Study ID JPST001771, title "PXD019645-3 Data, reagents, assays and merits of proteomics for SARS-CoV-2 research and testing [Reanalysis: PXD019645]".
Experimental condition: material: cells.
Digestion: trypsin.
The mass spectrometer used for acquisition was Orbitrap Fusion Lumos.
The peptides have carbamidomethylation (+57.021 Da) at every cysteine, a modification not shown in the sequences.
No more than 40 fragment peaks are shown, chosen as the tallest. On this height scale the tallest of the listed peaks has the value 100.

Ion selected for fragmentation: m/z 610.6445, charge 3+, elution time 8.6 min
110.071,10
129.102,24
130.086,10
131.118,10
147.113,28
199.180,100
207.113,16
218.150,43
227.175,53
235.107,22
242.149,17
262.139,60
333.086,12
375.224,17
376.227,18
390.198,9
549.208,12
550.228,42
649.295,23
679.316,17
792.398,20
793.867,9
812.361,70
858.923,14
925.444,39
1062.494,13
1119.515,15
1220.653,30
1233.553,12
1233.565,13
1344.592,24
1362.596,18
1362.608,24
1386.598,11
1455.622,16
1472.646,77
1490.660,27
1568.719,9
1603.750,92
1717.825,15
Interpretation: ILLQENGHIYVCGDAK (prob. 0.99)
Mods: only the fixed ones
Chemical formula: C80H128N22O25S
Intensity explained: 72%
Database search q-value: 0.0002
Precursor neutral mass: 1828.912 Da
Residues the ladder does not order: G13-D14
Peak annotations:
m/z 147.11: y1+ +K
m/z 218.15: y2+ +A
m/z 390.20: y4+ +GD
m/z 550.23: y5+ +C
m/z 649.30: y6+ +V
m/z 812.36: y7+ +Y
m/z 925.44: y8+ +I
m/z 1062.49: y9+ +H
m/z 1119.52: y10+ +G
m/z 1233.57: y11+ +N
m/z 1362.61: y12+ +E
m/z 1490.66: y13+ +Q
m/z 1603.75: y14+ +L
m/z 858.92: y15++ +L
m/z 227.18: b2+ +IL
m/z 129.10: y1-H2O+
m/z 130.09: y1-NH3+
m/z 1344.59: y12-H2O+
m/z 1472.65: y13-H2O+
m/z 793.87: y14-NH3++
m/z 199.18: a2+
m/z 242.15: LQ internal
m/z 333.09: CGD internal
m/z 110.07: immonium H